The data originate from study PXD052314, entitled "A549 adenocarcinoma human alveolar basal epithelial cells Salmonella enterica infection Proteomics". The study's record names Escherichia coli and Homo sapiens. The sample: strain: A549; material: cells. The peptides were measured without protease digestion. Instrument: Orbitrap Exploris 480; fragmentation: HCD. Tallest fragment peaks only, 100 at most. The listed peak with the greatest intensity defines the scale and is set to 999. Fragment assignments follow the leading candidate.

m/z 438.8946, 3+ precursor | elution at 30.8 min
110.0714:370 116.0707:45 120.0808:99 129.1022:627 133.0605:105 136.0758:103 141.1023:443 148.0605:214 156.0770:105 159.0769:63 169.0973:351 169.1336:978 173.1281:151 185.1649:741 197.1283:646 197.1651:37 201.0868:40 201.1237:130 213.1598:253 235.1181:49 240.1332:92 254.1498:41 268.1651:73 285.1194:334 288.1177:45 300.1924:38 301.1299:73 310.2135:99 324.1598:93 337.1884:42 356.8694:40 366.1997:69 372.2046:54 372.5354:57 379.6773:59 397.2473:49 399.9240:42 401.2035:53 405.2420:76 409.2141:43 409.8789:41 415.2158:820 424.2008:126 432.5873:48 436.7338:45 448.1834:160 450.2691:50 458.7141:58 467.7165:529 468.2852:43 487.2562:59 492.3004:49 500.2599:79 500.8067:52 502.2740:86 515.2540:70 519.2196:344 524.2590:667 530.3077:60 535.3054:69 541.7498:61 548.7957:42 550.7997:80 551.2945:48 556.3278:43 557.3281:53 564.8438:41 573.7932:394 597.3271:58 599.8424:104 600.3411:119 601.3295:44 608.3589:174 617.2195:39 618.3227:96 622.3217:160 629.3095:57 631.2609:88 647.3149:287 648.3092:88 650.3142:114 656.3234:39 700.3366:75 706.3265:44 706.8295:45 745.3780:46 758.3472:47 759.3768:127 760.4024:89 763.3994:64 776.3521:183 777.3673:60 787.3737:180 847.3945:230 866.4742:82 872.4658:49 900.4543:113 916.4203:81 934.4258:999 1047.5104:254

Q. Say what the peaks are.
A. 148.0605 is y1, 285.1194 is y2, 448.1834 is y3, 519.2196 is y4, 647.3149 is y5, 324.1598 is y5++, 776.3521 is y6, 847.3945 is y7, 424.2008 is y7++, 934.4258 is y8, 467.7165 is y8++, 1047.5104 is y9, 524.2590 is y9++, 573.7932 is y10++, 622.3217 is y11++, 415.2158 is y11+++, 169.0973 is b2, 268.1651 is b3, 468.2852 is b5, 629.3095 is y5-H2O, 758.3472 is y6-H2O, 379.6773 is y6-H2O++, 916.4203 is y8-H2O, 458.7141 is y8-H2O++, 515.2540 is y9-H2O++, 450.2691 is b5-H2O, 141.1023 is a2, 159.0769 is SA internal, 169.1336 is PV-CO internal, 173.1281 is IS-CO internal, 185.1649 is VI-CO internal, 197.1283 is PV internal, 201.0868 is AE internal, 201.1237 is IS internal, 213.1598 is VI internal, 288.1177 is SAE internal, 300.1924 is VIS internal, 301.1299 is YH internal, 310.2135 is PVI internal, 397.2473 is PVIS internal, 401.2035 is ISAE internal, 500.2599 is KAYH internal, 597.3271 is PVISAE internal, 110.0714 is H immonium, 136.0758 is Y immonium

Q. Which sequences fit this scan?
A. APVISAEKAYHE
Estimated probability: 99%
Other candidates: -